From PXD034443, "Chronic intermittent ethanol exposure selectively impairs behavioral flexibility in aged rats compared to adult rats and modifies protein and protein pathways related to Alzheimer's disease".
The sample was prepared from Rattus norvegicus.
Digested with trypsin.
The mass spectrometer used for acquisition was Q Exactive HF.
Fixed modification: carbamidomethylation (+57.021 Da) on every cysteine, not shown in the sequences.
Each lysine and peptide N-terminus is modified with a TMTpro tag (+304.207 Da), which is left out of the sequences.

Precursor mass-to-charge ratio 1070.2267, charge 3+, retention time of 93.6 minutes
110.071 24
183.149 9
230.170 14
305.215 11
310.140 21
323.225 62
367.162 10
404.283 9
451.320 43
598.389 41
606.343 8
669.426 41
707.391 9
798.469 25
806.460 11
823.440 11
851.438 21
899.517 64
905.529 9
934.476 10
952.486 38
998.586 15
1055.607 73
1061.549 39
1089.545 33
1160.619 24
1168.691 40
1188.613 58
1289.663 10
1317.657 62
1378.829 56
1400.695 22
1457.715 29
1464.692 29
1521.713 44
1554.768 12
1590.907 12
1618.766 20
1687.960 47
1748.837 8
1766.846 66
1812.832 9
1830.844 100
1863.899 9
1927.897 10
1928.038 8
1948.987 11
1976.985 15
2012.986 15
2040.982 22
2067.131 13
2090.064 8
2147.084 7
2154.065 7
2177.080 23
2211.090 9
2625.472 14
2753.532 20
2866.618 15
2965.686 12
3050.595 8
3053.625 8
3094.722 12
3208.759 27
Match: SSWWTHVEM[Oxidation]GPPDPILGVTEAFK
ID confidence: almost certain, 99%
Could also be: none in contention
Modifications: oxidation on M9
Elemental formula: C136[13C]14H224N30[15N]4O41S
Theoretical neutral mass: 3207.6560 Da
Matched intensity: 80%
Bond coverage: 18 of 22
Precursor neutral mass: 3207.658 Da
Annotated peaks: 451.320 y1, 598.389 y2, 669.426 y3, 798.469 y4, 899.517 y5, 998.586 y6, 1055.607 y7, 1168.691 y8, 1378.829 y10, 1590.907 y12, 1687.960 y13, 851.438 b4, 952.486 b5, 1089.545 b6, 1188.613 b7, 1317.657 b8, 1464.692 b9, 1521.713 b10, 1618.766 b11, 1830.844 b13, 1927.897 b14, 2040.982 b15, 2154.065 b16, 2211.090 b17, 1400.695 y22-NH3(2+), 934.476 b5-H2O, 1457.715 b10-CH4SO, 1554.768 b11-CH4SO, 1766.846 b13-CH4SO, 1812.832 b13-H2O, 1863.899 b14-CH4SO, 1976.985 b15-CH4SO, 2090.064 b16-CH4SO, 2147.084 b17-CH4SO, 823.440 a4, 1061.549 a6, 1160.619 a7, 1289.663 a8, 2012.986 a15, 310.140 internal PPD, 367.162 internal GPPD, 110.071 immonium H, 305.215 whole tag